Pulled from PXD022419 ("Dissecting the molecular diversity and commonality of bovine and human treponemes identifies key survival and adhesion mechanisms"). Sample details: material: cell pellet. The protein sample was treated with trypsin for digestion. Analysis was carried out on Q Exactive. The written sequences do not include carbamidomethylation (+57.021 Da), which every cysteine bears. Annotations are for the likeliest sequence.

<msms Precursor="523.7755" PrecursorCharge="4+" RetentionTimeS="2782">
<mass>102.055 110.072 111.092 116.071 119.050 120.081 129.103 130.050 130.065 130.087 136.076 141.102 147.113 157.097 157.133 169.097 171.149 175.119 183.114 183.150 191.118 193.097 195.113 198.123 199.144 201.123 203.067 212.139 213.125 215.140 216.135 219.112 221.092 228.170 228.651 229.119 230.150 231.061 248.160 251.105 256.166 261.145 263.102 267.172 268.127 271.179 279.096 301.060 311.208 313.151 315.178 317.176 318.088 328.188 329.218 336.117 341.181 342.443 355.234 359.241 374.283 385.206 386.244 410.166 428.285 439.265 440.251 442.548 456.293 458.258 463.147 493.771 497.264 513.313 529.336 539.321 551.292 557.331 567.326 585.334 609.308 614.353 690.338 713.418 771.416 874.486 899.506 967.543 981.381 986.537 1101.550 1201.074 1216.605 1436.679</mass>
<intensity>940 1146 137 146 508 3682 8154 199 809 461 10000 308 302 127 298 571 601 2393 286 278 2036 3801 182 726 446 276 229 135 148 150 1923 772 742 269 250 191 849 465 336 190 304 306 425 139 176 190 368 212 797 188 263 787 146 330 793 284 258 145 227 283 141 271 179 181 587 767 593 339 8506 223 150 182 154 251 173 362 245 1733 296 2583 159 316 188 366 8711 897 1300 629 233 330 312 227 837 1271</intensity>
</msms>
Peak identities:
175.12,y1
359.24,y3
456.29,y4
228.65,y4++
585.33,y5
771.42,y6
899.51,y7
986.54,y8
493.77,y8++
1101.55,y9
551.29,y9++
1216.61,y10
690.34,y11++
1436.68,y12
230.15,b2
329.22,b3
428.29,b4
557.33,b5
713.42,b7
271.18,y2-NH3
439.27,y4-NH3
567.33,y5-H2O
212.14,b2-H2O
213.13,b2-NH3
311.21,b3-H2O
539.32,b5-H2O
529.34,a5
129.10,int. VG-CO
141.10,int. PA-CO
157.10,int. VG
169.10,int. PA
171.15,int. VV-CO
193.10,int. GY-CO
198.12,int. SK-H2O
199.14,int. VV
201.12,int. VE-CO
203.07,int. DS
216.14,int. SK
221.09,int. GY
228.17,int. KV
229.12,int. VE
231.06,int. DD
251.11,int. YD-CO
279.10,int. YD
328.19,int. VVE
336.12,int. GYD
385.21,int. VEVG
102.06,immonium E
136.08,immonium Y
Top hit: TKVVEVGYDDSKWEPALR, 0.99
Formula: C94H146N24O30
Error: +4.4 ppm
Bond coverage: 15 of 17
Protein match: ABC transporter substrate-binding protein PnrA-like domain-containing protein (HMPREF9195_01189, A0AA87NRV4)
Residues: 65-82
Neutral mass: 2091.073 Da